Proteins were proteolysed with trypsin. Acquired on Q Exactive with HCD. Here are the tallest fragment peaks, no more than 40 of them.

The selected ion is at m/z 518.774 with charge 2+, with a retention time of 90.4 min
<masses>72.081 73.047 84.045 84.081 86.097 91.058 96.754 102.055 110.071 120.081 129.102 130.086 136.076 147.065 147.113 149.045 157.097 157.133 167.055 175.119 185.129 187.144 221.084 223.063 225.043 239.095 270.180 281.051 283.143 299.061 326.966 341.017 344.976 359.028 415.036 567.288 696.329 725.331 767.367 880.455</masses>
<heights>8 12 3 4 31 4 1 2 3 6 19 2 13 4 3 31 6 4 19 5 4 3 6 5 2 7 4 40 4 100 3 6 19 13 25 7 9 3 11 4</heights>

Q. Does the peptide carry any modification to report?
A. None.

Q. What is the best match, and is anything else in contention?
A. {"GVLAETQYR": 0.99}

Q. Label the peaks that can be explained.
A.
72.081	imm(V)
84.045	imm(E-H2O)
86.097	imm(L/I)
102.055	imm(E)
129.102	a2
136.076	imm(Y)
157.097	b2
175.119	y1
270.180	b3
567.288	y4
696.329	y5
767.367	y6
880.455	y7